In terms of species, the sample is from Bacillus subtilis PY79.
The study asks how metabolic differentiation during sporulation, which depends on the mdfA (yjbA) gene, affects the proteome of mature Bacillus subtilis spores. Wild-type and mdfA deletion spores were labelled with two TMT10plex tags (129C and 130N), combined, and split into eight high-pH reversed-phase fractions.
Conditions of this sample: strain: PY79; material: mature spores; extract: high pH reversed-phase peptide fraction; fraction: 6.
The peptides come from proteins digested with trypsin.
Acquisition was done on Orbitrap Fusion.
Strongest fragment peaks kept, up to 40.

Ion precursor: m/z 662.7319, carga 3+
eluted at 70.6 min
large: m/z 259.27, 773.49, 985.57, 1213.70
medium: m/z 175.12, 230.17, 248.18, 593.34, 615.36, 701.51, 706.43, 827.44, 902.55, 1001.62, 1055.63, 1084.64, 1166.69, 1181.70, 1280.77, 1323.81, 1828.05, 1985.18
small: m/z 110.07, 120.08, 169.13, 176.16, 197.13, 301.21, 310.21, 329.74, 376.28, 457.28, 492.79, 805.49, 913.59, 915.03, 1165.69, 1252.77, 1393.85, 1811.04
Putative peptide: [TMT6plex]-AK[TMT6plex]DPDVPVIFISAR 99%
Molecular formula: C86[13C]8H154N20[15N]2O24
Theoretical neutral mass: 1985.1715 Da
Precursor mass error: +1.2 ppm
Matched intensity: 65%
Bonds covered: 9 of 13
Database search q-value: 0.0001
Source protein: Transcriptional regulatory protein CssR (cssR, O32192)
Residues: 69-82
Protein's organism: Bacillus subtilis
Measured neutral mass: 1985.174 Da
Order not fixed by the main ion series: P4-D5, F10-A13
Fragment assignments:
175.12 → y1 +R
593.34 → y5
706.43 → y6 +I
805.49 → y7 +V
902.55 → y8 +P
1001.62 → y9 +V
1213.70 → y11 +PD
301.21 → b1 +[TMT6plex]-A
329.74 → b2²⁺ +K[TMT6plex]
773.49 → b3 +D
985.57 → b5 +PD
1084.64 → b6 +V
1181.70 → b7 +P
1280.77 → b8 +V
1393.85 → b9 +I
492.79 → y9-NH3²⁺
1252.77 → a8
169.13 → internal-VP-CO
197.13 → internal-VP
310.21 → internal-PVI
457.28 → internal-PVIF
120.08 → imm(F)
230.17 → cleaved tag